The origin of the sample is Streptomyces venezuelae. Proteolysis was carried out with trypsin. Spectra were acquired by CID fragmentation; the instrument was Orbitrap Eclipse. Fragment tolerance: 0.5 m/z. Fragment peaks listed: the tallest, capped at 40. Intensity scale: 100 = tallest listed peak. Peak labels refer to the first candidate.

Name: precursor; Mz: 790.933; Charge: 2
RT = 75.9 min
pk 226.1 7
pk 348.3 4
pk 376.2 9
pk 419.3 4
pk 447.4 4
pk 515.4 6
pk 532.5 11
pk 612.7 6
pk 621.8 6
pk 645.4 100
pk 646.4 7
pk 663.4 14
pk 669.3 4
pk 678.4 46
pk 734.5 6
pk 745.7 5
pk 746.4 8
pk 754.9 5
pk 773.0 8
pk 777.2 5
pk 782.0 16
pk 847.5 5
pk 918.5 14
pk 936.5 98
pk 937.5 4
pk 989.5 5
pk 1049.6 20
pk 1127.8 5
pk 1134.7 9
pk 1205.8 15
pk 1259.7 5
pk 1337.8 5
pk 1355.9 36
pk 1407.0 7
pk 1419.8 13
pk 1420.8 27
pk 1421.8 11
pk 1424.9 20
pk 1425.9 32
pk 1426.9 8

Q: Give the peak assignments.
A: 348.3 (a1+), 376.2 (b1+), 419.3 (a2+), 447.4 (b2+), 532.5 (y4+), 645.4 (y5+), 646.4 (y5+ M+1), 663.4 (b4+), 734.5 (b5+), 782.0 (precursor-H2O++), 847.5 (y7+), 918.5 (y8+), 936.5 (b7+), 937.5 (b7+ M+1), 1049.6 (b8+), 1134.7 (y10+), 1205.8 (y11+), 1259.7 (b10+), 1407.0 (b11+)

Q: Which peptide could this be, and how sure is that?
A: (+304.21)-AASEASDLPLFR
Probability correct: 0.99

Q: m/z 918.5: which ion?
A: That peak, m/z 918.5, is y8+: the last 8 residues (ASDLPLFR), charge 1+.

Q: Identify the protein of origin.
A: Enolase (eno, A0A5P2BAX4), residues 123 to 134.